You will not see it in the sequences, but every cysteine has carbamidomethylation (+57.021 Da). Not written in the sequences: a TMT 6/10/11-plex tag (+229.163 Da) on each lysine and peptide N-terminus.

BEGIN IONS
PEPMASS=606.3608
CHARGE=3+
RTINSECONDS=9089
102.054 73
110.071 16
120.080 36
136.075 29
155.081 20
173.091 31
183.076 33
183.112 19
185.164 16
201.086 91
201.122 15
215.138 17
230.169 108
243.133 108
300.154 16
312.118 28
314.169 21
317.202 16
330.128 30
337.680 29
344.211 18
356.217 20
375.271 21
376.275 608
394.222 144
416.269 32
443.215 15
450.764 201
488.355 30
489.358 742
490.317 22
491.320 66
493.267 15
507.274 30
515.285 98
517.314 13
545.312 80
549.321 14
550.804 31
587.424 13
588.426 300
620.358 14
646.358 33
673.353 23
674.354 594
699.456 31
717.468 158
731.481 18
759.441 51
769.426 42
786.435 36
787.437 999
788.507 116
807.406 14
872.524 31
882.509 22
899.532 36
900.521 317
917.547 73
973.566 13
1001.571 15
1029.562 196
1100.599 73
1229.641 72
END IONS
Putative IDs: {"SVEELLEAEVLK": "99%"}
Modified residues: only the fixed ones | Theoretical neutral mass: 1816.0599 Da | Precursor neutral mass: 1816.061 Da | Stretches of unproven order: none
Fragment assignments:
b5	787.437
y2	489.358
y1	376.275
b4	674.354
b6	900.521
y3	588.426
y6-NH3^2+	450.764
b7	1029.562
y4	717.468
y5	788.507
int. EL	243.133
cleaved tag	230.169
int. EA	201.086
b3	545.312
Imm-E	102.054
b8	1100.599
y6	917.547
b9	1229.641
a5	759.441
b5-H2O	769.426
y6-H2O	899.532
a4	646.358
int. EA-H2O	183.076
b2	416.269
y4-H2O	699.456
a6	872.524
int. EA-CO	173.091
int. EAE	330.128
int. EAE-H2O	312.118
b6-H2O	882.509
int. LEA	314.169
int. ELL	356.217
int. EL-CO	215.138
b1	317.202
int. AEV	300.154
int. LEAE	443.215
a7	1001.571
a3	517.314

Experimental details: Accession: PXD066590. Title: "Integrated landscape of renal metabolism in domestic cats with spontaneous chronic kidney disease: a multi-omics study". In terms of species, the sample is from Felis catus. Recorded for this sample: material: kidney cortex. Digested with trypsin. For these measurements the instrument was Orbitrap Fusion Lumos.